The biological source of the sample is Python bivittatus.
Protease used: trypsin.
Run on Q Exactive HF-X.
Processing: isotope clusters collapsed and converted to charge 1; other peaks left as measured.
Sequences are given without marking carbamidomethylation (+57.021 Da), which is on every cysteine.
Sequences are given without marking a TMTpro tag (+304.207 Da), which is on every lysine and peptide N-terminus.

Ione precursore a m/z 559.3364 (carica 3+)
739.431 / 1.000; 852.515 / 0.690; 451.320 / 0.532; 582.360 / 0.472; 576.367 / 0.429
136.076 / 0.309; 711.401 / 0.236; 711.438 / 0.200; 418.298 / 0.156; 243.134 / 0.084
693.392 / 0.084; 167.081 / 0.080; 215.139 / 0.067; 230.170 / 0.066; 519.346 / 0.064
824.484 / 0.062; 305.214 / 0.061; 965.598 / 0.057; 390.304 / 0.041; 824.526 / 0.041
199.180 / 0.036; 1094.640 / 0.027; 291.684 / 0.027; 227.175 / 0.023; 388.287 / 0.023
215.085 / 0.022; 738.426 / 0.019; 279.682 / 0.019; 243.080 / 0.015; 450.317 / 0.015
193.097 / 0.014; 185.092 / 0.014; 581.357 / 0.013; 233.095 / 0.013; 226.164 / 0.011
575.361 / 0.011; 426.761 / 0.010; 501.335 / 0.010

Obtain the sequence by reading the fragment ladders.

For the precursor at m/z 559.3364 in charge state 3+, the neutral mass is 1674.987 Da.

y series, C-terminal residue first, counted from water plus a proton (19.018):
y1 451.320: +432.302 = K(+304.21)
y2 582.360: +131.040 = M
y3 711.401: +129.041 = E
y4 824.484: +113.083 = L/I
From the final y ion to the full peptide (MH+): 851.51 = an unassigned stretch

b-ion ladder, read starting at the N-terminus, from a single proton (1.007):
b1 418.298: +417.291 = L/I with the terminal +304.21
b2 519.346: +101.048 = T
b3 576.367: +57.021 = G
b4 739.431: +163.064 = Y
b5 852.515: +113.084 = L/I
b6 965.598: +113.083 = L/I
b7 1094.640: +129.042 = E
Going from the last b ion to the whole peptide (MH+ minus water): 563.34 = possibly K(+304.21) + M

Answer: the peptide is ITGYLLEMK, with calculated mass 1674.988 Da. Caveat: nothing in these steps tells L from I.

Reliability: very strong
Identified fragments:
136.076 imm(Y)
199.180 int. LL-CO
215.139 int. LE-CO
226.164 y1²⁺
227.175 int. LL
243.134 int. LE
291.684 y2²⁺
305.214 tag ion
390.304 a1
418.298 b1
451.320 y1
501.335 b2-H2O
519.346 b2
576.367 b3
582.360 y2
693.392 y3-H2O
711.401 y3
711.438 a4
739.431 b4
824.484 y4
852.515 b5
965.598 b6
1094.640 b7